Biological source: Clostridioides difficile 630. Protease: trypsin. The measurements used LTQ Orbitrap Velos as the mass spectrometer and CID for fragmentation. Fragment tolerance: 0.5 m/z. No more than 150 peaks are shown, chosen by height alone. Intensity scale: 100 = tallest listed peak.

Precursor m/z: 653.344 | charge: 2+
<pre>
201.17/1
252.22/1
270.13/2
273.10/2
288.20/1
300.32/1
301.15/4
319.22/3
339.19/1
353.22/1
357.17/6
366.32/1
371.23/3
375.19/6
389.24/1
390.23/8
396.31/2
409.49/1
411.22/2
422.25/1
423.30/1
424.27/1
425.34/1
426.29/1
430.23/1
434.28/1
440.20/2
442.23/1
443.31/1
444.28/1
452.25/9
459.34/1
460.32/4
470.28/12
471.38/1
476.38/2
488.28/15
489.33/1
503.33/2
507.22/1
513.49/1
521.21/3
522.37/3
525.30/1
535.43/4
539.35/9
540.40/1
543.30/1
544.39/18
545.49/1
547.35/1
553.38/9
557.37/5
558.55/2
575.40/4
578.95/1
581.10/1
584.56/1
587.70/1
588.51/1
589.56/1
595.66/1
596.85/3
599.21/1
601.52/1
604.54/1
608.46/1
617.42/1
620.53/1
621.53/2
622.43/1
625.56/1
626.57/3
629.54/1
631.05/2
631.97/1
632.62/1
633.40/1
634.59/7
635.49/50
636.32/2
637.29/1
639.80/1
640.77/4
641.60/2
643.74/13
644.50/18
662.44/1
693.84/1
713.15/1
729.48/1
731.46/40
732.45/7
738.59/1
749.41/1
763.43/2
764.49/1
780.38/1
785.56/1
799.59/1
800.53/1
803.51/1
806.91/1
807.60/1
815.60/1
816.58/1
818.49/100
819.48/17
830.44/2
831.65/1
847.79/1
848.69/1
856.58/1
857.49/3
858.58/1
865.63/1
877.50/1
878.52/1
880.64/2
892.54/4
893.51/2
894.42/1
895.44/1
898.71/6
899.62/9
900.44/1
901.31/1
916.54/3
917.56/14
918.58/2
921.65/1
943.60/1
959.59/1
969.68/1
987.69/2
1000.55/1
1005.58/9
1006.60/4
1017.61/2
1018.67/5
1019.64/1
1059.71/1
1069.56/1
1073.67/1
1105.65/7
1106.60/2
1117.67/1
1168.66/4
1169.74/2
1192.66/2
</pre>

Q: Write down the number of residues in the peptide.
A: It contains 13 residues.

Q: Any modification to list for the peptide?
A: No, there is none to report.

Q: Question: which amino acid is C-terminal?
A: Arginine, symbol R.

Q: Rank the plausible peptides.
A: ISSTVSPMIASGR - 99%

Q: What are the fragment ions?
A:
y8	818.49
y7	731.46
prec-H2O++	644.50
y11-H2O++	544.39
y8 13C	819.48
b5	488.28
y9	917.56
b5-H2O	470.28
y11++	553.38
y9-H2O	899.62
y4	390.23
y11	1105.65
y7 13C	732.45
y10	1018.67
b6-H2O	557.37
a5	460.32
b6	575.40
y3-H2O	301.15
y12++	596.85
b9	916.54
y3	319.22
b4-H2O	371.23
y9 13C	918.58
y5	503.33
y11 13C	1106.60
b6-H2O 13C	558.55
y10 13C	1019.64
y9-H2O 13C	900.44
b5 13C	489.33
b5-H2O 13C	471.38